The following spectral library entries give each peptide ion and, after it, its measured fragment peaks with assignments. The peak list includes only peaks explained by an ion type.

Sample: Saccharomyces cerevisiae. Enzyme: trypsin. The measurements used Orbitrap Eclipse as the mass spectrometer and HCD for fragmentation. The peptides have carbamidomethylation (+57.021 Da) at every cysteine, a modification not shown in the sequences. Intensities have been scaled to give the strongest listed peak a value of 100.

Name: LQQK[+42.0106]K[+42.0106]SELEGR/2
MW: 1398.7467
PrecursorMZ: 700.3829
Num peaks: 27
126.09 23 immonium K(ac)-NH3
175.12 8 y1
214.16 6 a2
225.12 17 b2-NH3
232.14 35 y2
242.15 41 b2
257.13 5 int. QQ
299.17 10 int. QK[+42.0106]
341.22 5 int. K[+42.0106]K[+42.0106]
361.18 22 y3
370.21 11 b3
427.23 5 int. QQK[+42.0106]
474.27 23 y4
515.78 5 y8^2
540.32 9 b4
570.81 35 y9-H2O^2
579.81 7 y9^2
580.31 8 y9^2 isotope
603.31 16 y5
634.83 30 y10-H2O^2
690.34 85 y6
860.45 80 y7
1030.55 61 y8
1140.60 11 y9-H2O
1141.59 25 y9-NH3
1158.61 100 y9
1269.65 6 y10-NH3
Match confidence: highly likely

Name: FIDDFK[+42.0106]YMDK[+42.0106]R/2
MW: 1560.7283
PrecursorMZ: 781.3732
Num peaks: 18
136.08 7 immonium Y
175.12 26 y1
233.17 78 a2
261.16 16 b2
318.18 7 int. FK[+42.0106]
345.23 67 y2
376.19 9 b3
378.13 6 int. DDF
460.25 15 y3
491.21 13 b4
548.24 10 int. DDFK[+42.0106]
591.29 26 y4
754.36 78 y5
924.46 48 y6
1071.53 34 y7
1186.56 26 y8
1283.58 5 y9-H2O
1301.59 100 y9
Match confidence: highly likely